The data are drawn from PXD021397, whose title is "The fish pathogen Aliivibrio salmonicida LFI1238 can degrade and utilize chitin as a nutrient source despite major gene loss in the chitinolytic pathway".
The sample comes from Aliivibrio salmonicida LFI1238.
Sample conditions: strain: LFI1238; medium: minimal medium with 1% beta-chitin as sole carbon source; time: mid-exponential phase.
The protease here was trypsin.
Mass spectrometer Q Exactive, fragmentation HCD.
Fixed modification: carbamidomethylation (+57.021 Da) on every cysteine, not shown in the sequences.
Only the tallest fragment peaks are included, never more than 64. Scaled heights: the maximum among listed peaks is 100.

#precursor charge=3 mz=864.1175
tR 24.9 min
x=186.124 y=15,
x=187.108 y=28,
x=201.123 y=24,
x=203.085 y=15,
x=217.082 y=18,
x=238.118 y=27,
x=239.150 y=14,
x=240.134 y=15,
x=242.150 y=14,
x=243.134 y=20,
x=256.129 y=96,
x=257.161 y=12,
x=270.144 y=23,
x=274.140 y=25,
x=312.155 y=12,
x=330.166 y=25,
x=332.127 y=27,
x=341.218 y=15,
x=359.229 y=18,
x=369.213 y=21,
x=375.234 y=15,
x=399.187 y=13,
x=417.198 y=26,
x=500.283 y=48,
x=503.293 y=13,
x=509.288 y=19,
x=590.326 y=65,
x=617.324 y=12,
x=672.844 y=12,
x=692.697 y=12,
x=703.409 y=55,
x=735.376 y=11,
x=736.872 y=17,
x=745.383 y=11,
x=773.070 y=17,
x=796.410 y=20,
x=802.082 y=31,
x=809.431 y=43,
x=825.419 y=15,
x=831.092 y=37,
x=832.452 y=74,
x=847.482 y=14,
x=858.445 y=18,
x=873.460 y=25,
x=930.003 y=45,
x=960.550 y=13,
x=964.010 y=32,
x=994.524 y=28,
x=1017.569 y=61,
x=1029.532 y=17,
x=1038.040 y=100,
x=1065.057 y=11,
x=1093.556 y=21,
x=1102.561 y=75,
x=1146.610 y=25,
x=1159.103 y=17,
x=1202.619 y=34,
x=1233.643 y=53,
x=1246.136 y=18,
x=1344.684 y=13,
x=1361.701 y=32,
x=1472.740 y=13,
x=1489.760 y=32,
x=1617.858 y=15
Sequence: VSSLESELQKQQSEGKEISQTVR
Match probability: 0.99
Not ruled out: none in contention
PTMs: none | Molecular formula: C107H184N32O42 | Calculated mass: 2589.3246 Da | Mass error: +2.3 ppm | Bond coverage: 20 of 22 | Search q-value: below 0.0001 | Source protein: Cell wall lytic enzyme (VSAL_I1622, B6EMC4) | Residues: 46-68 | Neutral mass: 2589.331 Da | Residues the ladder does not order: T21-R23
What each peak is: 186.124 -> int(GK); 187.108 -> b2; 201.123 -> int(SL); 217.082 -> int(ES); 242.150 -> int(LQ); 243.134 -> int(LE); 256.129 -> b3-H2O; 257.161 -> y2-NH3; 274.140 -> b3; 312.155 -> int(SLE-H2O); 330.166 -> int(SLE); 369.213 -> b4-H2O; 375.234 -> y3; 417.198 -> int(SSLE); 500.283 -> y9-H2O 2+; 503.293 -> y4; 509.288 -> y9 2+; 590.326 -> y5; 617.324 -> y11 2+; 672.844 -> y12-NH3 2+; 703.409 -> y6; 736.872 -> y13-NH3 2+; 745.383 -> y13 2+; 773.070 -> y20 3+; 802.082 -> y21 3+; 809.431 -> y14 2+; 831.092 -> y22 3+; 832.452 -> y7; 858.445 -> precursor-NH3 3+; 873.460 -> y15 2+; 930.003 -> y16 2+; 960.550 -> y8; 994.524 -> y17 2+; 1017.569 -> y9; 1029.532 -> y18-NH3 2+; 1038.040 -> y18 2+; 1093.556 -> y19-H2O 2+; 1102.561 -> y19 2+; 1146.610 -> y10; 1159.103 -> y20 2+; 1202.619 -> y21 2+; 1233.643 -> y11; 1246.136 -> y22 2+; 1344.684 -> y12-NH3; 1361.701 -> y12; 1472.740 -> y13-NH3; 1489.760 -> y13; 1617.858 -> y14